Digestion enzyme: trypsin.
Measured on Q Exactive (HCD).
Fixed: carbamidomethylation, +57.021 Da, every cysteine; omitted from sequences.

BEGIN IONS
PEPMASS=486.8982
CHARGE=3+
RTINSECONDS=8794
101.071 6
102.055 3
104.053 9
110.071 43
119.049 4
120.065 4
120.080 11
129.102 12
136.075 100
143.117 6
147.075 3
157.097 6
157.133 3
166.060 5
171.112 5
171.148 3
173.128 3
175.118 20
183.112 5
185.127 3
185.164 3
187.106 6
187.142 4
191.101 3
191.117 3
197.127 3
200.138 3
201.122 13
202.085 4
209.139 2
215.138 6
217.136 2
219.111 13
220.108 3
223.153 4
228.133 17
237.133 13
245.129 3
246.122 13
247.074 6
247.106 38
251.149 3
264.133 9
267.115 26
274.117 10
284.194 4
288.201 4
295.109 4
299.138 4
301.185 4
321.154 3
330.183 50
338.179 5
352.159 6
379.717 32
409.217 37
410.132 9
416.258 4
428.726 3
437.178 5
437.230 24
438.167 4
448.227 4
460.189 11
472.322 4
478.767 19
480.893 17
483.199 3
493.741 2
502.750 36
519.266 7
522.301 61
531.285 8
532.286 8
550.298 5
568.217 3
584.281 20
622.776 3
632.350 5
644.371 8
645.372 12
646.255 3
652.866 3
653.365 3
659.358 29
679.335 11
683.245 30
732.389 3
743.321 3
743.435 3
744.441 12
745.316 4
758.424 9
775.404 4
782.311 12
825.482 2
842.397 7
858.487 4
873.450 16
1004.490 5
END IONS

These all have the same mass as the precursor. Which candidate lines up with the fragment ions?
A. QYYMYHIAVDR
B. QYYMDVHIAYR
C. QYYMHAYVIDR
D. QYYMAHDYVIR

B, peptide QYYMDVHIAYR.

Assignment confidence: near certain, 99%
Peak identities:
136.075 → immonium Y
522.301 → y4
330.183 → y5 2+
110.071 → immonium H
409.217 → y3
502.750 → y8 2+
379.717 → y6 2+
683.245 → b5-H2O
659.358 → y5
267.115 → internal-YM-CO
437.230 → y7 2+
175.118 → y1
584.281 → y9 2+
480.893 → precursor-H2O 3+
873.450 → y7
237.133 → internal-VH
782.311 → b6-H2O
460.189 → b7-H2O 2+
274.117 → b2-H2O
104.053 → immonium M
264.133 → a2
758.424 → y6
247.074 → internal-MD
101.071 → a1
352.159 → internal-DVH
1004.490 → y8
338.179 → y2
437.178 → b3-H2O
295.109 → internal-YM
438.167 → b3-NH3
223.153 → internal-HI-CO
483.199 → internal-MDVH
157.133 → internal-IA-CO
568.217 → b4-H2O
321.154 → y2-NH3
185.127 → internal-IA
251.149 → internal-HI
209.139 → internal-VH-CO
493.741 → y8-H2O 2+